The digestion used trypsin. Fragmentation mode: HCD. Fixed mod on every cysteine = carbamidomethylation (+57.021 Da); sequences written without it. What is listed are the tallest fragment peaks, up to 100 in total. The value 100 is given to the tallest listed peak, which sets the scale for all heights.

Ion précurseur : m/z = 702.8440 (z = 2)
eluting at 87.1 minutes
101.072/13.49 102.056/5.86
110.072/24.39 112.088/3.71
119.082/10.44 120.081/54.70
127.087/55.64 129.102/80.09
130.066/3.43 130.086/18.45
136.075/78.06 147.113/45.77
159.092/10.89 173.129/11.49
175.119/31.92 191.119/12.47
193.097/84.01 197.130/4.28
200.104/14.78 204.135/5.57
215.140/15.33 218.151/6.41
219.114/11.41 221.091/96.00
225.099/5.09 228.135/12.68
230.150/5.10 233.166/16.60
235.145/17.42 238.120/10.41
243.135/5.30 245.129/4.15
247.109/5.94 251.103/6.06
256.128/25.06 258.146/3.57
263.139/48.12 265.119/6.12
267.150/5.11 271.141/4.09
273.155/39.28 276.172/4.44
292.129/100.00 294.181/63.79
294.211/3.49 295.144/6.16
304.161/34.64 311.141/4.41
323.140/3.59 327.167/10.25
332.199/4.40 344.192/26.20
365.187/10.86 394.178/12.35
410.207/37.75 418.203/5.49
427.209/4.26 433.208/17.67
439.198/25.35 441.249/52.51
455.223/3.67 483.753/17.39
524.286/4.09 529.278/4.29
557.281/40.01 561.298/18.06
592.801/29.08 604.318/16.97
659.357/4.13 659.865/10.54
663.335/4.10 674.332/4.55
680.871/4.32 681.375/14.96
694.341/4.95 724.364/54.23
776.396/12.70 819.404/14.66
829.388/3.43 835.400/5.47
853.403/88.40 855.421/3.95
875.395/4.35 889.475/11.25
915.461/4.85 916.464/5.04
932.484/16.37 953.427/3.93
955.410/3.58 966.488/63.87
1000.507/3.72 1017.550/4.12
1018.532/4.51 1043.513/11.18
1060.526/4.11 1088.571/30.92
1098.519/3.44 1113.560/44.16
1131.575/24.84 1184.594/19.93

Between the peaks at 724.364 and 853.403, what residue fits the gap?
The gap amounts to 129.039; the matching residue is glutamate (E) at residue mass 129.043.

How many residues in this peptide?
Number of residues: 11.

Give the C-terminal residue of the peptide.
Arginine, written R.

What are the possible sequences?
GYAFIEYKEER
Est. probability: 0.99

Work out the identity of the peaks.
175.119 -> y1 +R; 304.161 -> y2 +E; 433.208 -> y3 +E; 561.298 -> y4 +K; 724.364 -> y5 +Y; 853.403 -> y6 +E; 427.209 -> y6(2+); 966.488 -> y7 +I; 483.753 -> y7(2+); 1113.560 -> y8 +F; 557.281 -> y8(2+); 1184.594 -> y9 +A; 592.801 -> y9(2+); 674.332 -> y10(2+) +Y; 221.091 -> b2 +GY; 292.129 -> b3 +A; 439.198 -> b4 +F; 835.400 -> y6-H2O; 418.203 -> y6-H2O(2+); 193.097 -> a2; 191.119 -> internal AF-CO; 215.140 -> internal IE-CO; 219.114 -> internal AF; 230.150 -> internal KE-CO; 243.135 -> internal IE; 258.146 -> internal KE; 332.199 -> internal AFI; 102.056 -> E immonium; 112.088 -> R-NH3 immonium; 120.081 -> F immonium; 136.075 -> Y immonium

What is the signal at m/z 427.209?
mz=427.209; ion=y6(2+); description=the last 6 residues (EYKEER), charge 2+